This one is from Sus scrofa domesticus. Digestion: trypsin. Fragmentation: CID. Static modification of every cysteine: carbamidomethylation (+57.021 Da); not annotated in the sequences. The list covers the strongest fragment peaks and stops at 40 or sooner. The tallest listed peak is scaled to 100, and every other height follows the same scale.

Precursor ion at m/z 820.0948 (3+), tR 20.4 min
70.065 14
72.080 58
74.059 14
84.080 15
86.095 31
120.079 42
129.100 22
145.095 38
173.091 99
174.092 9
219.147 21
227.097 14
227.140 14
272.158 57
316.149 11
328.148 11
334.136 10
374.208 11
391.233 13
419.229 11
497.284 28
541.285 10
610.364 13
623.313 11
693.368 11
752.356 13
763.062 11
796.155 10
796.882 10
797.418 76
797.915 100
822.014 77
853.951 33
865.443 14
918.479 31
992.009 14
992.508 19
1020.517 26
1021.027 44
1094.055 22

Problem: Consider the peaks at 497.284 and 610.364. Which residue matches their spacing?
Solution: Here the gap is 113.080, a match for leucine or isoleucine (L/I) with its residue mass of 113.084.

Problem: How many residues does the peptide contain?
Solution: Peptide length = 23 residues.

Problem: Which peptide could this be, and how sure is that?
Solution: TAVFGFEIPETKGPDSTALPQPR
Estimated confidence: 99%

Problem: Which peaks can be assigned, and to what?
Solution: 797.92 y_15++ isotope, 173.09 b_2+, 797.42 y_15++, 72.08 imm. V, 272.16 b_3+, 1021.03 b_20-H2O++, 120.08 imm. F, 145.10 a_2+, 853.95 y_16++, 86.10 imm. L/I, 918.48 y_17++, 497.28 y_4+, 1020.52 y_19++, 1094.06 b_21++, 992.51 y_18++ isotope, 84.08 imm. K-NH3, 74.06 a_1+, 865.44 b_8+, 992.01 y_18++, 70.07 imm. P, 391.23 a_4+, 610.36 y_5+, 752.36 b_7+, 623.31 b_6+, 328.15 int(PET), 419.23 b_4+, 334.14 int(GFE), 541.29 y_10++

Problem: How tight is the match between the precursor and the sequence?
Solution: Calc. m/z 820.0919, error +3.5 ppm.

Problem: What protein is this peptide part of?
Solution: Major vault protein (MVP, A0A4X1TW99), residues 601 to 623; number of other genes with the same peptide: 6.

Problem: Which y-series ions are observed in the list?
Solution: y4, y5, y10, y15, y16, y17, y18 and y19.